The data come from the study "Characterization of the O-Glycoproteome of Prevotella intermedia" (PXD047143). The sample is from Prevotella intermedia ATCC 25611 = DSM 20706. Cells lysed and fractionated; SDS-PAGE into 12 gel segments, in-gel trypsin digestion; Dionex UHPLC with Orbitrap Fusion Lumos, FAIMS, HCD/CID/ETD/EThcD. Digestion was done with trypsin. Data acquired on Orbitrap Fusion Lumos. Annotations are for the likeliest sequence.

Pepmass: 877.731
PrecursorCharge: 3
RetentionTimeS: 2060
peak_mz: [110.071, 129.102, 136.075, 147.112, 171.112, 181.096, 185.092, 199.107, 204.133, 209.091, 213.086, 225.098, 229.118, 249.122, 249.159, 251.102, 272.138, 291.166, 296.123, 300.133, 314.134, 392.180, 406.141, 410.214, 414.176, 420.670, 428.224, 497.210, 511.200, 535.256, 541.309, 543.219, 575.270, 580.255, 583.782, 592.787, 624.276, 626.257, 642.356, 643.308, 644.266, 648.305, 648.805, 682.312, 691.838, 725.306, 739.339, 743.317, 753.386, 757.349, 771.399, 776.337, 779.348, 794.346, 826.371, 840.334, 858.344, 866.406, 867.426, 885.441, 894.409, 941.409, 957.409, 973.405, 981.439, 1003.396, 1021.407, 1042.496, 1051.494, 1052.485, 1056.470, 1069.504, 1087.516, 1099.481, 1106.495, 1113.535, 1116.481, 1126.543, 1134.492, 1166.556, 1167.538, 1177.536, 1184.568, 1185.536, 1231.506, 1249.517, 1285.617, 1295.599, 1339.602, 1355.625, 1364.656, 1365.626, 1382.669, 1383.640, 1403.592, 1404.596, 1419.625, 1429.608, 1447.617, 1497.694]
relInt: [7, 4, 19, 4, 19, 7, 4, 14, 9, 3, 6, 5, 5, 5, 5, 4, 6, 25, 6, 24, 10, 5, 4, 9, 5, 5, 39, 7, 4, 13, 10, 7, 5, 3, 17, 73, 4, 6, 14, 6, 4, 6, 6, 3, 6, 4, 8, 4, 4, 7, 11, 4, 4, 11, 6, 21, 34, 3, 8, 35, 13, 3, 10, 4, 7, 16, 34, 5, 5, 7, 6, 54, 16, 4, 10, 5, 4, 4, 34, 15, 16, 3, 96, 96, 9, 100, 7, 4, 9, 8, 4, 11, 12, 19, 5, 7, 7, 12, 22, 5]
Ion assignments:
* 147.11 = y1+
* 204.13 = y2+
* 291.17 = y3+
* 428.22 = y4+
* 541.31 = y5+
* 642.36 = y6+
* 771.40 = y7+
* 885.44 = y8+
* 1087.52 = y9+
* 1184.57 = y10+
* 592.79 = y10++
* 1285.62 = y11+
* 643.31 = y11++
* 1382.67 = y12+
* 691.84 = y12++
* 1497.69 = y13+
* 580.26 = b4+
* 743.32 = b5+
* 858.34 = b6+
* 1021.41 = b7+
* 1134.49 = b8+
* 1249.52 = b9+
* 1447.62 = b11+
* 129.10 = y1-H2O+
* 410.21 = y4-H2O+
* 753.39 = y7-H2O+
* 867.43 = y8-H2O+
* 1069.50 = y9-H2O+
* 535.26 = y9-H2O++
* 1166.56 = y10-H2O+
* 1167.54 = y10-NH3+
* 583.78 = y10-H2O++
* 1364.66 = y12-H2O+
* 406.14 = b3-H2O+
* 725.31 = b5-H2O+
* 794.35 = b6-CH4SO+
* 840.33 = b6-H2O+
* 420.67 = b6-H2O++
* 957.41 = b7-CH4SO+
* 1003.40 = b7-H2O+
* 1116.48 = b8-H2O+
* 1231.51 = b9-H2O+
* 1429.61 = b11-H2O+
* 249.12 = a2+
* 1106.50 = a8+
* 1419.63 = a11+
* 171.11 = internal PT-CO
* 181.10 = internal PT-H2O
* 185.09 = internal DP-CO
* 199.11 = internal PT
* 213.09 = internal DP
* 225.10 = internal HS
* 229.12 = internal ID
* 272.14 = internal PW(+15.99)-CO
* 296.12 = internal DPT-H2O
* 300.13 = internal PW(+15.99)
* 314.13 = internal DPT
* 392.18 = internal DYI
* 414.18 = internal PW(+15.99)N
* 543.22 = internal PW(+15.99)NE
* 644.27 = internal PW(+15.99)NET
* 757.35 = internal PW(+15.99)NETI
* 110.07 = imm. H
* 136.08 = imm. Y
Rank 1: EFM(+15.99)RYDYIDPTPW(+15.99)NETIHSGK
How sure: 0.90
Mods: oxidation on M3 and oxidation on W13 | Explained intensity: 77% | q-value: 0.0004 | Precursor neutral mass: 2630.171 Da